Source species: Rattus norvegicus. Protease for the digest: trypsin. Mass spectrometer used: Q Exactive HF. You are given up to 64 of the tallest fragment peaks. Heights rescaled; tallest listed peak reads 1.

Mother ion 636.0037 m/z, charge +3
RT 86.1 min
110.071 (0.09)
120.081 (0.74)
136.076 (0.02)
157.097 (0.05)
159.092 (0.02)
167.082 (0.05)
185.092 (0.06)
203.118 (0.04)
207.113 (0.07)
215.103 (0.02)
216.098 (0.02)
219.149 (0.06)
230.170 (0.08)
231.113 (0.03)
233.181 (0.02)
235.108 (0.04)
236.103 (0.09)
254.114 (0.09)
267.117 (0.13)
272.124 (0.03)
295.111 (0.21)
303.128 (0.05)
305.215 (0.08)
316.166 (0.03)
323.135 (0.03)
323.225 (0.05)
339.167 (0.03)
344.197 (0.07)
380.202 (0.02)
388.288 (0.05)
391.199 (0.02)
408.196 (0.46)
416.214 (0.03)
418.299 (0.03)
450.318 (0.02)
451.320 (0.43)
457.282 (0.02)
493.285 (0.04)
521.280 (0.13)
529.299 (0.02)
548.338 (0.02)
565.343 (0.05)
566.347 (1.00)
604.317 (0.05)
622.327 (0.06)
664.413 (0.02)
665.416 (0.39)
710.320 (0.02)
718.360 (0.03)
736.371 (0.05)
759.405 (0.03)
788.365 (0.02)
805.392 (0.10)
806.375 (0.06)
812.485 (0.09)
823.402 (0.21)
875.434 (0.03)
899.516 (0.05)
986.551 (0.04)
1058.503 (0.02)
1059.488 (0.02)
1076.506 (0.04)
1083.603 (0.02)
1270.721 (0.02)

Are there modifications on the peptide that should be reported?
Yep: oxidation on M1 and a TMTpro tag on K14.

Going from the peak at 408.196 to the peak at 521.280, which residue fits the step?
A residue mass of 113.084, that of leucine or isoleucine (L/I), matches the observed gap of 113.084.

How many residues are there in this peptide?
It has 14 residues.

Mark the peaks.
| m/z | ion |
|---|---|
| 120.081 | immonium F |
| 157.097 | internal-SP-CO |
| 167.082 | internal-SP-H2O |
| 185.092 | internal-SP |
| 207.113 | internal-SF-CO |
| 215.103 | internal-VD |
| 216.098 | internal-TN |
| 231.113 | b2-CH4SO |
| 235.108 | internal-SF |
| 254.114 | internal-SPS-H2O |
| 267.117 | a2 |
| 272.124 | internal-SPS |
| 295.111 | b2 |
| 303.128 | internal-TNS |
| 305.215 | whole tag |
| 344.197 | b3-CH4SO |
| 380.202 | a3 |
| 408.196 | b3 |
| 416.214 | internal-ITNS |
| 451.320 | y1 |
| 457.282 | b4-CH4SO |
| 493.285 | a4 |
| 521.280 | b4 |
| 548.338 | y2-H2O |
| 566.347 | y2 |
| 604.317 | b5-H2O |
| 622.327 | b5 |
| 665.416 | y3 |
| 718.360 | b6-H2O |
| 736.371 | b6 |
| 759.405 | b7-CH4SO |
| 805.392 | b7-H2O |
| 806.375 | b7-NH3 |
| 812.485 | y4 |
| 823.402 | b7 |
| 899.516 | y5 |
| 986.551 | y6 |
| 1076.506 | b10-H2O |
| 1083.603 | y7 |

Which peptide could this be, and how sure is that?
#1 M(ox)FLITNSPSSFVDK(tmtpro): 0.99

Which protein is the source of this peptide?
5'-nucleotidase domain containing 3 (Nt5dc3, D3ZAI6), residues 293 to 306; the same sequence is also encoded elsewhere (other genes: 1).